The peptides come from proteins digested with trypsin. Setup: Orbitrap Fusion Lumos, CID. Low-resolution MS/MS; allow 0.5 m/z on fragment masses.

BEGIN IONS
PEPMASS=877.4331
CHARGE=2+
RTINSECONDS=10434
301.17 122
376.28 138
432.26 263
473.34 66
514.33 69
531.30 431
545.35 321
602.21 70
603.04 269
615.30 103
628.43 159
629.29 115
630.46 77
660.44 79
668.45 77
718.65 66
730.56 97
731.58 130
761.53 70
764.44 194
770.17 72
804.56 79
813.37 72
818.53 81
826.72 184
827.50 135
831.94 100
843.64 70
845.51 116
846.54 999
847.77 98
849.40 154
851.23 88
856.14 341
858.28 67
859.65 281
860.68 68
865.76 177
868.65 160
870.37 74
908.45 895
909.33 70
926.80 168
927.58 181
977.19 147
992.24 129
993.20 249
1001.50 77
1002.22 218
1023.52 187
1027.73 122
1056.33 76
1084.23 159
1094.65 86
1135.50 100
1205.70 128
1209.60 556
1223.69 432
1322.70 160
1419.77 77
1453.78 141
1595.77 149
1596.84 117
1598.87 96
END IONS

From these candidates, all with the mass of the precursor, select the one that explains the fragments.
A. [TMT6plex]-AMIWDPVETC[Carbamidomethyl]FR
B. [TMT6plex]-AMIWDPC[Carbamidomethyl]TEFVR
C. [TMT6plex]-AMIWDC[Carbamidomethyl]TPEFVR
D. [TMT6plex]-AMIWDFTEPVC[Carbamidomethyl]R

Choose D, [TMT6plex]-AMIWDFTEPVC[Carbamidomethyl]R. Counting the matched b and y ions gives 10 for A, 10 for B, 10 for C and 17 for D.

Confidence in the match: secure, 99%
Fragment assignments:
531.30	y4
660.44	y5
761.53	y6
908.45	y7
1023.52	y8
1209.60	y9
1322.70	y10
1453.78	y11
301.17	b1
432.26	b2
545.35	b3
731.58	b4
846.54	b5
1094.65	b7
1223.69	b8
1419.77	b10
514.33	y4-NH3
1205.70	b8-H2O
818.53	a5
868.65	precursor-H2O++
909.33	y7 13C